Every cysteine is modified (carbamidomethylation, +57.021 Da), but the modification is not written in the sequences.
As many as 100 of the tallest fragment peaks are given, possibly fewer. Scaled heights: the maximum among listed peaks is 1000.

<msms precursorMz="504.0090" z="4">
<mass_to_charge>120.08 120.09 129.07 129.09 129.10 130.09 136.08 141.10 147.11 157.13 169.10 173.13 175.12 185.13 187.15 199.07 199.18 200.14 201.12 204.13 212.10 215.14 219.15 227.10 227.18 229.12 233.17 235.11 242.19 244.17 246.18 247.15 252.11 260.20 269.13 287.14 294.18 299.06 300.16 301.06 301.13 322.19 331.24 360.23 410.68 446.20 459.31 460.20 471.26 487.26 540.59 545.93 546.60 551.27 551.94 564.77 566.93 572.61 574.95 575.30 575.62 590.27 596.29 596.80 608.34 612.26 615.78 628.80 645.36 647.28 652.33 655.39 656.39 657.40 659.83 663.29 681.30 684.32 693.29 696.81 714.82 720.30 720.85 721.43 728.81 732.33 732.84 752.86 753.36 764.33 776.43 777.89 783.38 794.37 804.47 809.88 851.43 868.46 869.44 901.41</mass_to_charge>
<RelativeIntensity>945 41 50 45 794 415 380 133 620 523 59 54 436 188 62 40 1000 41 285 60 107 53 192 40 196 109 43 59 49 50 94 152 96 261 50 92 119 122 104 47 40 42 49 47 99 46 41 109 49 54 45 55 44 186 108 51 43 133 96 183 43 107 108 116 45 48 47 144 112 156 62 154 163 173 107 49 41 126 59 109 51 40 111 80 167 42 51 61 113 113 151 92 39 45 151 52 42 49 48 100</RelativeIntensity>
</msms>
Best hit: LIAPNHTCTHM(ox)LNYALK
Confidence: very strong
Modifications: oxidation on M11; Elemental formula: C88H141N25O25S2; Precursor mass error: +4.8 ppm; Bonds covered: 11 of 16; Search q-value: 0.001
Fragment ions:
147.11 y_1+
260.20 y_2+
331.24 y_3+
608.34 y_5+
721.43 y_6+
868.46 y_7+
684.32 y_11++
752.86 y_12++
809.88 y_13++
572.61 y_14+++
596.29 y_15+++
227.18 b_2+
129.10 y_1-H2O+
130.09 y_1-NH3+
242.19 y_2-H2O+
804.47 y_7-CH4SO+
851.43 y_7-NH3+
652.33 y_11-CH4SO++
720.85 y_12-CH4SO++
564.77 b_10-NH3++
199.18 a_2+
136.08 immonium Y

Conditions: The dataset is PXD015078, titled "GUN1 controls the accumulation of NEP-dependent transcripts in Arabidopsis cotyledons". The biological source of the sample is Arabidopsis thaliana. Experimental condition: strain: Col-0; genotype: wild type; material: seedlings (cotyledons); treatment: none (no lincomycin); time: 6 days after sowing; extract: soluble protein fraction. The enzyme used for digestion was trypsin. Instrument | Q Exactive.